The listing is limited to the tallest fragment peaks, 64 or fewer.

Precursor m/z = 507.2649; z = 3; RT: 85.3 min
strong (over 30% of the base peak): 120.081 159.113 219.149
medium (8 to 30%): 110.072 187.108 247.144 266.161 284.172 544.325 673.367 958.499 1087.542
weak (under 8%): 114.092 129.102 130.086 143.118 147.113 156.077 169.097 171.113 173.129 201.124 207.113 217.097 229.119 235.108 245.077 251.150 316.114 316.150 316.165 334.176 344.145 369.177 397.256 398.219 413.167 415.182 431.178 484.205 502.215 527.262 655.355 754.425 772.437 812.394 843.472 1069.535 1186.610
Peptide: VFSVEDAVEFIHK, 99%
Chemical formula: C71H106N16O21
Explained intensity: 95%
Neutral mass: 1518.773 Da
Matched peaks: 110.072 (Imm-H) | 120.081 (Imm-F) | 129.102 (y1-H2O) | 130.086 (y1-NH3) | 143.118 (AV-CO internal) | 147.113 (y1) | 159.113 (SV-CO internal) | 169.097 (SV-H2O internal) | 171.113 (AV internal) | 187.108 (SV internal) | 201.124 (VE-CO internal) | 207.113 (FS-CO internal) | 217.097 (FS-H2O internal) | 219.149 (a2) | 229.119 (VE internal) | 235.108 (FS internal) | 245.077 (ED internal) | 247.144 (b2) | 251.150 (IH internal) | 266.161 (y2-H2O) | 284.172 (y2) | 316.114 (EDA internal) | 316.150 (SVE internal) | 316.165 (b3-H2O) | 334.176 (b3) | 344.145 (VED internal) | 397.256 (y3) | 398.219 (FIH internal) | 415.182 (VEDA internal) | 431.178 (SVED internal) | 527.262 (EFIH internal) | 544.325 (y4) | 655.355 (y5-H2O) | 673.367 (y5) | 754.425 (y6-H2O) | 772.437 (y6) | 843.472 (y7) | 958.499 (y8) | 1069.535 (y9-H2O) | 1087.542 (y9) | 1186.610 (y10)

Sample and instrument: Digestion: trypsin. Data were collected on Q Exactive.